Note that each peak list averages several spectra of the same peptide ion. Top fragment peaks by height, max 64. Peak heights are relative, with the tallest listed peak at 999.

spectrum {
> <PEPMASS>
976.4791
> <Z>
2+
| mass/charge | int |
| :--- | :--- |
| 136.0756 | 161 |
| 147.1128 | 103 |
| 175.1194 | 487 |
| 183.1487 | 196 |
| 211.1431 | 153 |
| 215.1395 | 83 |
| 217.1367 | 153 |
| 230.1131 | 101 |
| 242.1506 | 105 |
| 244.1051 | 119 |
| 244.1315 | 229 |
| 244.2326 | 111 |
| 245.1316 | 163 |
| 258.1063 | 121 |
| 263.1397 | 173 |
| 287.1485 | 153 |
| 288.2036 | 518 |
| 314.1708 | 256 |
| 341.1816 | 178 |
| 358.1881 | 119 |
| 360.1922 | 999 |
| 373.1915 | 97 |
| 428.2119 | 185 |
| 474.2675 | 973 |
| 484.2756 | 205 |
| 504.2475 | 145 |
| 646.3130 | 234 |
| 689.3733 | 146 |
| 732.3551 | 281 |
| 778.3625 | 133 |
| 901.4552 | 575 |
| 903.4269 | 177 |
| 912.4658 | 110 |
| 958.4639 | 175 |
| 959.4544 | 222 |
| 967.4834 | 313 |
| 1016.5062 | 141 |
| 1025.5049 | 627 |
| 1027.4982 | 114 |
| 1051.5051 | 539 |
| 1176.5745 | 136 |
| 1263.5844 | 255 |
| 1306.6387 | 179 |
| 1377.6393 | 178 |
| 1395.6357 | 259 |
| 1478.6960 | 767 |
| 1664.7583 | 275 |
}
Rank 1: FRALSNPDLYEGDGELR (probable)
Monoisotopic mass: 1950.9436 Da
Share of listed intensity explained: 48%
Backbone bonds with an ion: 7 of 16
Species: Escherichia coli
Residues the ladder does not order: F1-S5, P7-D8, L9-E11, G12-D13, G14-E15
Assigned peaks:
m/z 175.1194: y1 +R
m/z 288.2036: y2 +L
m/z 474.2675: y4 +GE
m/z 646.3130: y6 +GD
m/z 1051.5051: y9 +LYE
m/z 1263.5844: y11 +PD
m/z 1377.6393: y12 +N
m/z 689.3733: b6
m/z 901.4552: b8 +PD
m/z 1306.6387: b11 +LYE
m/z 1478.6960: b13 +GD
m/z 1664.7583: b15 +GE
m/z 287.1485: b2-17
m/z 358.1881: b3-17
m/z 967.4834: parent-18^2
m/z 136.0756: Y immonium

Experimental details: Source organism: Escherichia coli. Fragment ions were generated by HCD.